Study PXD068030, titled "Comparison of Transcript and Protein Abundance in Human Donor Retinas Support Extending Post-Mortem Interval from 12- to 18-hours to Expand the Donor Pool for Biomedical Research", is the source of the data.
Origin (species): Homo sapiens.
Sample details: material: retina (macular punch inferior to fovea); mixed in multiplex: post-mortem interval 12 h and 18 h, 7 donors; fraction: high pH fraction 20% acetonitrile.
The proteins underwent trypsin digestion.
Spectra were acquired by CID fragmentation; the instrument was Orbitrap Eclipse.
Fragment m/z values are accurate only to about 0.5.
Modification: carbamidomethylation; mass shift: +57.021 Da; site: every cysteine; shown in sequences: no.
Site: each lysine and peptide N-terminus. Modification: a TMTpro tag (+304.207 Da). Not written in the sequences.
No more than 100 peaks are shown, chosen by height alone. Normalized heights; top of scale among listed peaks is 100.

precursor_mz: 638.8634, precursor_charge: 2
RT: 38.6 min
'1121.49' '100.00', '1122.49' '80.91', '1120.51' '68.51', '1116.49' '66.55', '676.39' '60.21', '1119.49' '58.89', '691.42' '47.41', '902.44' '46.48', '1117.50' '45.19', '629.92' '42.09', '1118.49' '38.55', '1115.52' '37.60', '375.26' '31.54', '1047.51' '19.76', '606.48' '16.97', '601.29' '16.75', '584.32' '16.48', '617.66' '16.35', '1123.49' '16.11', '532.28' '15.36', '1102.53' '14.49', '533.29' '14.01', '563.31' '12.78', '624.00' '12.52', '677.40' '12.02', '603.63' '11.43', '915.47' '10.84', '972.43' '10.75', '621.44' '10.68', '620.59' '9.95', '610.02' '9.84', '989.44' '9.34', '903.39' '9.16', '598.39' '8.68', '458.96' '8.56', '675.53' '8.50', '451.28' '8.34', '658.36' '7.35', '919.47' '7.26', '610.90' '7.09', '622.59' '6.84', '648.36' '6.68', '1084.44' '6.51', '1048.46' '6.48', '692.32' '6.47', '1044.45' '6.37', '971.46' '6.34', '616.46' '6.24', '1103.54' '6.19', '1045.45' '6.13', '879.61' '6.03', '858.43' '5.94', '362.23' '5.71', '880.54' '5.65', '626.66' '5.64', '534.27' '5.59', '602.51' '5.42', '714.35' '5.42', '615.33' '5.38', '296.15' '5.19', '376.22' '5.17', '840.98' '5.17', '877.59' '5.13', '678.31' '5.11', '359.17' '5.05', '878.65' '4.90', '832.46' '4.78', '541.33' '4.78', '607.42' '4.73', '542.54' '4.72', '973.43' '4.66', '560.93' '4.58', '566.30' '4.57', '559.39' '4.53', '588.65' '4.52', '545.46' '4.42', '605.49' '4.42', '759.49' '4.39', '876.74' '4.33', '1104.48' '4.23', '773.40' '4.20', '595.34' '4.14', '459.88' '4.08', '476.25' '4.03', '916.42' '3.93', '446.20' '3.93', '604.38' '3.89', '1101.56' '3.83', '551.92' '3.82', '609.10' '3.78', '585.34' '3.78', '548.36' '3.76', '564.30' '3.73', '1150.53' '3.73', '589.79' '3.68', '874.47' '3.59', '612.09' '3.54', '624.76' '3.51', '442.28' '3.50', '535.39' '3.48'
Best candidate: GGGSLPESLR, confident, 99%
Modified residues: only the fixed ones; Monoisotopic mass: 1275.7108 Da; Mass error: +1.2 ppm; Backbone bonds with an ion: 9 of 9; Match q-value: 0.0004; Organism: Homo sapiens; Order taken from the database: none
Peak assignments: 362.23: b1, 375.26: y3, 376.22: y3 isotope, 476.25: b3, 563.31: b4, 564.30: b4 isotope, 584.32: y5-NH3, 585.34: y5-NH3 isotope, 601.29: y5, 629.92: precursor-H2O++, 648.36: a5, 658.36: b5-H2O, 676.39: b5, 677.40: b5 isotope, 714.35: y6, 773.40: b6, 858.43: y8, 874.47: a7, 902.44: b7, 903.39: b7 isotope, 915.47: y9, 916.42: y9 isotope, 971.46: b8-H2O, 989.44: b8, 1102.53: b9, 1103.54: b9 isotope